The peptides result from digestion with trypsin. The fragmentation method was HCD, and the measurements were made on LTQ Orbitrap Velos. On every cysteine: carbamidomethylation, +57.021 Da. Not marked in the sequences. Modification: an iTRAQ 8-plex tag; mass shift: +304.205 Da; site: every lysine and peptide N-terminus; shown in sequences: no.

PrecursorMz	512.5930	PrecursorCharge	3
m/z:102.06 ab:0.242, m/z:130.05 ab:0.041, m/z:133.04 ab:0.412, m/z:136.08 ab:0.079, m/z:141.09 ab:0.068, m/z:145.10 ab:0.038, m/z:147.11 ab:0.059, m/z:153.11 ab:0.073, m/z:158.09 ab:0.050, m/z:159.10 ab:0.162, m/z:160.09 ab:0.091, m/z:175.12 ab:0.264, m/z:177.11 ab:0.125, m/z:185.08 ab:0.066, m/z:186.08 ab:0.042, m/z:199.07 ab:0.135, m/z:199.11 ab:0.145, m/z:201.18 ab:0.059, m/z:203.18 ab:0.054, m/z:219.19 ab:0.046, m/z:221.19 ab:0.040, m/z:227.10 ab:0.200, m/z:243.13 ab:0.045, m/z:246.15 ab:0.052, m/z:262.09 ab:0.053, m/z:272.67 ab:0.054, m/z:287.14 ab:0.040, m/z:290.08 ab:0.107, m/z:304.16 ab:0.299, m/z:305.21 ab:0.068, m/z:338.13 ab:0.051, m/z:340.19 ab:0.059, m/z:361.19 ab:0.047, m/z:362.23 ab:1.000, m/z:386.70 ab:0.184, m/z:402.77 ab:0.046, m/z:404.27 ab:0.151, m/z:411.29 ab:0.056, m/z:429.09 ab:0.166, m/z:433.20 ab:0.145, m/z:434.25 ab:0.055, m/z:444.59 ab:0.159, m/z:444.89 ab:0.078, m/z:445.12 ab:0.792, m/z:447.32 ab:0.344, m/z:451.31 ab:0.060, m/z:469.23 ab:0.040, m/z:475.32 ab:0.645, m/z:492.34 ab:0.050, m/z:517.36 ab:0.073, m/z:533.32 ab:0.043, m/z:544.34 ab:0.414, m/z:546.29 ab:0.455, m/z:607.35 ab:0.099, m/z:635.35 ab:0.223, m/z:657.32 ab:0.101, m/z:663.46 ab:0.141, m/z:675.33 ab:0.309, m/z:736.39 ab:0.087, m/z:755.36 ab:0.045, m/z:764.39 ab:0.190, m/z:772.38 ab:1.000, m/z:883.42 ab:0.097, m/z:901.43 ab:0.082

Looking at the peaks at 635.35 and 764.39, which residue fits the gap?
It works out to 129.04, which fits glutamate (E) (residue mass 129.04).

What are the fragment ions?
175.12 → y1 +R
304.16 → y2 +E
433.20 → y3 +E
546.29 → y4 +L
675.33 → y5 +E
772.38 → y6 +P
386.70 → y6++
901.43 → y7 +E
362.23 → b1 +G
475.32 → b2 +L
635.35 → b3 +C
764.39 → b4 +E
158.09 → y1-NH3
287.14 → y2-NH3
657.32 → y5-H2O
755.36 → y6-NH3
883.42 → y7-H2O
447.32 → a2
607.35 → a3
736.39 → a4
199.11 → int EP-CO
227.10 → int EP
243.13 → int EL
262.09 → int CE-CO
290.08 → int CE
340.19 → int PEL
469.23 → int EPEL
102.06 → Imm-E
133.04 → Imm-C(cam)
305.21 → whole tag

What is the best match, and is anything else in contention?
GLCEPELEER (99%)

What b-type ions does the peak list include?
b1, b2, b3 and b4.

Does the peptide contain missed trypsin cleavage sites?
Missed sites: 0.

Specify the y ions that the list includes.
y1, y2, y3, y4, y5, y6 and y7.